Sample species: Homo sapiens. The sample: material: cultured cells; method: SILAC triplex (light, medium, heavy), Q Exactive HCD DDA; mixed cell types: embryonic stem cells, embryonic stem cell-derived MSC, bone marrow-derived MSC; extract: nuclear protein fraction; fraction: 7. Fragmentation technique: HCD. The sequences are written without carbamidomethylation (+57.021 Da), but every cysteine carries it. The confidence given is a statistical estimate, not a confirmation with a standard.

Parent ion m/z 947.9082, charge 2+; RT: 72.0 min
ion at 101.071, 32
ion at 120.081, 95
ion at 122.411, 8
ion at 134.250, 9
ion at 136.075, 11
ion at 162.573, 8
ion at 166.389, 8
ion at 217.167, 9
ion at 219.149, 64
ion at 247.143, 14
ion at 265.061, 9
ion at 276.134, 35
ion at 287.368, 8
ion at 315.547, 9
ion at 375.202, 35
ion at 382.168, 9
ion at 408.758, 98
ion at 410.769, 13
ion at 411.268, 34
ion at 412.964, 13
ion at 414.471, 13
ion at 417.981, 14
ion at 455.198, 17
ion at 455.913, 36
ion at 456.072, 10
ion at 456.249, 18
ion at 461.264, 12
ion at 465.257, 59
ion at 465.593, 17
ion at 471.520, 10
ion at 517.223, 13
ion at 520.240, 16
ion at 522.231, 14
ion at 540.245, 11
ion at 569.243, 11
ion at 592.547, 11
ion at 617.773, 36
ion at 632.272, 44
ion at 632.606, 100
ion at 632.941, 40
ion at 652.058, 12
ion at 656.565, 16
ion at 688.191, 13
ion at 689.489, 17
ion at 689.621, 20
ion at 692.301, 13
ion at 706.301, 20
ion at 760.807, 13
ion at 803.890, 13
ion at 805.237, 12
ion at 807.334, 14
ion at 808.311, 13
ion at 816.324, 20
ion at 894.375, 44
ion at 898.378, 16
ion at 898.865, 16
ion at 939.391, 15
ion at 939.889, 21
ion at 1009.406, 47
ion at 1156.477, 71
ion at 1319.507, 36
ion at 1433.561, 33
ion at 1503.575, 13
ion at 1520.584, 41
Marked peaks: 455.198 is y4, 569.243 is y5 +N, 706.301 is y6 +H, 807.334 is y7 +T, 894.375 is y8 +S, 1009.406 is y9 +D, 1156.477 is y10 +F, 1433.561 is y12 +NY, 760.807 is y13(2+) +S, 898.378 is y15(2+) +FQ, 247.143 is b2 +VF, 375.202 is b3 +Q, 1503.575 is y13-NH3, 816.324 is y14-NH3(2+), 219.149 is a2, 939.391 is prec-NH3(2+), 517.223 is int HNHQ, 101.071 is Q immonium, 120.081 is F immonium, 136.075 is Y immonium, 939.889 is prec-NH3(2+) 13C
Best hit: VFQSNYFDSTHNHQNG
Reliability: 99%
Modified residues: none
Precursor mass error: -0.6 ppm
Matched intensity: 39%
Observed mass: 1893.802 Da
Stretches of unproven order: N5-Y6, H13-G16